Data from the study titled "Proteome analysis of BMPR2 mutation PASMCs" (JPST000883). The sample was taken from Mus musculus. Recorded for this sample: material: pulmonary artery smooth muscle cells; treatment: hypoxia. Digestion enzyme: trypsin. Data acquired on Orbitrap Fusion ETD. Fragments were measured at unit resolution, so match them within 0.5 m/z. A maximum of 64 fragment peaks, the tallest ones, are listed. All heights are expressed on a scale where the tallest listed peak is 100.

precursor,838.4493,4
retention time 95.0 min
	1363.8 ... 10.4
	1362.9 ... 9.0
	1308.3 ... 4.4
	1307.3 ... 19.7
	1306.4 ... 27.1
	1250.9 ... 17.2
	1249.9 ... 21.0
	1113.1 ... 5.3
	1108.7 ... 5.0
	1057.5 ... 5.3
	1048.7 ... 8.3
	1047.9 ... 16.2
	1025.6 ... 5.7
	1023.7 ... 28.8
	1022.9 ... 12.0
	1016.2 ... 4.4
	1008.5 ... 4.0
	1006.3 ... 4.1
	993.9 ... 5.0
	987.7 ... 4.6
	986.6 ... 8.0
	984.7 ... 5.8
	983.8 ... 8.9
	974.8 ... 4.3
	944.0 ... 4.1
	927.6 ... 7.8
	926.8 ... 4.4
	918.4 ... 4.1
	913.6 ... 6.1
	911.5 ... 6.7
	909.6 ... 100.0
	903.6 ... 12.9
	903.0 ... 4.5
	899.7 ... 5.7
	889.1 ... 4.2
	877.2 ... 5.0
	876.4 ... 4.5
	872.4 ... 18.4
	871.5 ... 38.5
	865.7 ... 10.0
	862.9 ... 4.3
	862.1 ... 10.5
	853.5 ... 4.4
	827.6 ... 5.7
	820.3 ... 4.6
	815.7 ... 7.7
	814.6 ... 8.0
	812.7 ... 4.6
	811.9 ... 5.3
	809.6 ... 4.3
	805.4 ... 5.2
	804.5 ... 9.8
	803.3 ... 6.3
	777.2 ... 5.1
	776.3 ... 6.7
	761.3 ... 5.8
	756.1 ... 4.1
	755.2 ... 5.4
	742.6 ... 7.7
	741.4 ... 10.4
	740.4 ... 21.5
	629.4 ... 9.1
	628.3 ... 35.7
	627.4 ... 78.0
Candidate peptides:
1. IFVWDWQRHEIIQTLQMTDGLIPLEIR: high, 90%
Modifications: none
Calculated monoisotopic mass: 3349.7645 Da
Cleavages seen: 7 of 26
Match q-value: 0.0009
Precursor neutral mass: 3349.768 Da
Fragment matches: y(5) 627.4, y(5) isotope 628.3, y(6) 740.4, y(6) isotope 741.4, y(7) 853.5, b(21) 3+ 871.5, b(15) 2+ 983.8, y(9) 1025.6, b(16) 2+ 1047.9, b(17) 2+ 1113.1, b(20) 2+ 1249.9, b(21) 2+ 1306.4, b(22) 2+ 1362.9